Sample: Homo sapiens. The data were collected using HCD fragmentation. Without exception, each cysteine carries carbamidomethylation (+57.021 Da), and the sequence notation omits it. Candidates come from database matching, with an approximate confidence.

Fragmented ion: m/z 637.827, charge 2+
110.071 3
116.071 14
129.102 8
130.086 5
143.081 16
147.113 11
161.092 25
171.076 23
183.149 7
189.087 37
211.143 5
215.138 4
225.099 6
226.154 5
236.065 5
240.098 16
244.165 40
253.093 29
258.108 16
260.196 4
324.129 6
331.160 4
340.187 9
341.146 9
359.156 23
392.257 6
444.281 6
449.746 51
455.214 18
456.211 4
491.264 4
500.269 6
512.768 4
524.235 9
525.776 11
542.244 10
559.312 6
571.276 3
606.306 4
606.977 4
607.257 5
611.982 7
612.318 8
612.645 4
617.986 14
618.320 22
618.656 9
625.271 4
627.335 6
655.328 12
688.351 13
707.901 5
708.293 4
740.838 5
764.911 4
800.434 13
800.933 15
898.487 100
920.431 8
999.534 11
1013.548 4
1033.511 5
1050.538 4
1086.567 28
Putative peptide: STSTPLEDSIPK
ID confidence: 0.99
Cleavages seen: 8 of 11
From protein: Kinesin-like protein KIF6 (KIF6, Q6ZMV9)
Protein positions: 766-777
Organism: Homo sapiens
Order not fixed by the main ion series: S1-T2, P5-L6, S9-I10
Assigned peaks:
110.071 3 ?
116.071 14 ?
129.102 8 y1-H2O
130.086 5 y1-NH3
143.081 16 ?
147.113 11 y1
161.092 25 a2
171.076 23 b2-H2O
183.149 7 int PL-CO
189.087 37 b2
211.143 5 int PL
215.138 4 ?
225.099 6 ?
226.154 5 y2-H2O
236.065 5 ?
240.098 16 ?
244.165 40 y2
253.093 29 ?
258.108 16 b3-H2O
260.196 4 ?
324.129 6 ?
331.160 4 ?
340.187 9 int PLE
341.146 9 ?
359.156 23 b4-H2O
392.257 6 ?
444.281 6 y4
449.746 51 y8 2+
455.214 18 int PLED
456.211 4 b5-H2O
491.264 4 y9-H2O 2+
500.269 6 y9 2+
512.768 4 ?
524.235 9 ?
525.776 11 ?
542.244 10 int PLEDS
559.312 6 y5
571.276 3 ?
606.306 4 ?
606.977 4 ?
607.257 5 ?
611.982 7 ?
612.318 8 ?
612.645 4 ?
617.986 14 ?
618.320 22 ?
618.656 9 ?
625.271 4 ?
627.335 6 ?
655.328 12 int PLEDSI
688.351 13 y6
707.901 5 ?
708.293 4 ?
740.838 5 ?
764.911 4 ?
800.434 13 ?
800.933 15 ?
898.487 100 y8
920.431 8 ?
999.534 11 y9
1013.548 4 ?
1033.511 5 ?
1050.538 4 ?
1086.567 28 y10